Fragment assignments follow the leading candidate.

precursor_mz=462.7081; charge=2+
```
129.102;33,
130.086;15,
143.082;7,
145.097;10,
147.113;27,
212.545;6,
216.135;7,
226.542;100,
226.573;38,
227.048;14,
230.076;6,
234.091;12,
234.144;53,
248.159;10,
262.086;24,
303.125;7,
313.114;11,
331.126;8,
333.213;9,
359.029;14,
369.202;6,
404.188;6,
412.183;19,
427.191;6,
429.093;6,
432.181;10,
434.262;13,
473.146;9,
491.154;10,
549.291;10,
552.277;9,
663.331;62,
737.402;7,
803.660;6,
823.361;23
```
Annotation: 129.10 -> y1-H2O; 130.09 -> y1-NH3; 147.11 -> y1; 216.14 -> y2-H2O; 230.08 -> internal ND; 234.09 -> a2; 234.14 -> y2; 262.09 -> b2; 313.11 -> internal NDT-H2O; 331.13 -> internal NDT; 333.21 -> y3; 412.18 -> y7^2+; 434.26 -> y4; 473.15 -> b4-H2O; 491.15 -> b4; 549.29 -> y5; 663.33 -> y6; 823.36 -> y7
Leading candidate: TC(+57.02)NDTVSK (confident, 99%)
Modifications: carbamidomethylation on C2
Chemical formula: C35H61N11O16S
Precursor error: -0.2 ppm
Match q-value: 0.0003
Neutral mass: 923.402 Da

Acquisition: The sample was digested using trypsin. Instrument used: Orbitrap Exploris 480.